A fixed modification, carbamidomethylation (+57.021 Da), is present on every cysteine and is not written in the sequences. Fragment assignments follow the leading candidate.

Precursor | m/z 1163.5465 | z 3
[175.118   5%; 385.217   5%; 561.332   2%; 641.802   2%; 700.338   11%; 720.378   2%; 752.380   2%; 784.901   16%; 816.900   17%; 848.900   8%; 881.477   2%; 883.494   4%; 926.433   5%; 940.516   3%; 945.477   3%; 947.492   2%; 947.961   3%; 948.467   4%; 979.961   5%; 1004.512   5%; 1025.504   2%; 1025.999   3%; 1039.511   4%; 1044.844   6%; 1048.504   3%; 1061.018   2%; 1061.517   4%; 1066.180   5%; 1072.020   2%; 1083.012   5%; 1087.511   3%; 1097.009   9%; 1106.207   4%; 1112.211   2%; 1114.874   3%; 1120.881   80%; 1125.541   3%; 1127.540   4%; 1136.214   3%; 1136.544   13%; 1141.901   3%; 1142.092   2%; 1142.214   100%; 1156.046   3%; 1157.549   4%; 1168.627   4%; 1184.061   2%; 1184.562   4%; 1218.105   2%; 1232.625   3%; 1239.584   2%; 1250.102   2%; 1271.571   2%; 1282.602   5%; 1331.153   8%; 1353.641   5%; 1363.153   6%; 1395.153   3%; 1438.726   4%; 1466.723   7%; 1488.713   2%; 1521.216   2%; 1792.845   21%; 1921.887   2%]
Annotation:
y1	175.118
y5	561.332
y9	947.492
y15++	848.900
y25++	1395.153
y28+++	1087.511
b3	385.217
b5	700.338
b7	926.433
b8	1039.511
b10	1282.602
b10++	641.802
b11	1353.641
b12	1466.723
b15	1792.845
b16	1921.887
b18++	1097.009
b21++	1271.571
y9-CH4SO	883.494
y12-CH4SO	1232.625
y15-CH4SO++	816.900
y25-CH4SO++	1363.153
a12	1438.726
p-CH4SO+++	1142.214
p-H2O+++	1157.549
Candidate peptides:
1) LDRWEPELNEAIPNDERDTTM[+15.9949]PAAM[+15.9949]ATTLR (90%)
Calculated monoisotopic mass: 3487.6348 Da | Mass error: -4.9 ppm | Cleavages seen: 14 of 29 | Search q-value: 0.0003 | Neutral mass: 3487.618 Da | Order taken from the database: L1-D2, W4-E5, P6-E7, N9-E10, P13-D15, R17-D18, T19-M21, P22-M25, A26-L29

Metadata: Peptides were generated by digestion with trypsin. Mass spectrometer: Orbitrap Fusion Lumos. Fragmentation method: HCD.